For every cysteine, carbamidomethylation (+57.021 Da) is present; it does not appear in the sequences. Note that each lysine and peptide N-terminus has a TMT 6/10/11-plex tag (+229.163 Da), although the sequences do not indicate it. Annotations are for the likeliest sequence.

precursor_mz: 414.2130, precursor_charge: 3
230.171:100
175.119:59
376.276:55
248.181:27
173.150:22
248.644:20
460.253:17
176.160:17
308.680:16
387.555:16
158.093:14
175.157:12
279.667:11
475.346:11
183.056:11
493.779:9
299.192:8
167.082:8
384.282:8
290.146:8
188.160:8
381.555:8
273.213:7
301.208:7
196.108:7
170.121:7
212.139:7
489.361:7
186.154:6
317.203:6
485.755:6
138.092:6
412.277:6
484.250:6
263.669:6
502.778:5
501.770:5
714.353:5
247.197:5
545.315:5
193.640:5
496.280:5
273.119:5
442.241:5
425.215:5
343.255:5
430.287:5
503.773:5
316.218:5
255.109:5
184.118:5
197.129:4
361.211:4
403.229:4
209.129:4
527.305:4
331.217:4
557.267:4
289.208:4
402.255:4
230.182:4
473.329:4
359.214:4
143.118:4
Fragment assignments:
175.119  y1 +R
290.146  y2 +D
403.229  y3 +L
460.253  y4 +G
308.680  y5^2 +R
158.093  y1-17
273.119  y2-17
442.241  y4-18
714.353  y6-17
412.277  b2-98
527.305  b3-98
381.555  parent-98^3
230.171  intact tag
Sequence: S(+79.97)IDRGLDR (99%)
Molecular formula: C45[13C]4H87N15[15N]O19P
Theoretical neutral mass: 1239.6176 Da
Precursor mass error: -0.3 ppm
Explained intensity: 37%
Protein: Pre-mRNA-splicing factor 38B (Prpf38b, Q80SY5)
Position in protein: 321-328
Taxon: Mus musculus

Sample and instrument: The sample material stems from Mus musculus. Sample details: material: cultured cortical neurons; time: 14-15 days in vitro; medium: Basal Medium Eagle with B-27, FBS, glucose, L-glutamine; extract: phosphopeptide enrichment; mixed conditions: control vector (channels 126-128C) and Slk knockdown shRNA (channels 129N-131). Digestion: trypsin. Fragment spectra were generated by HCD and measured on Q Exactive.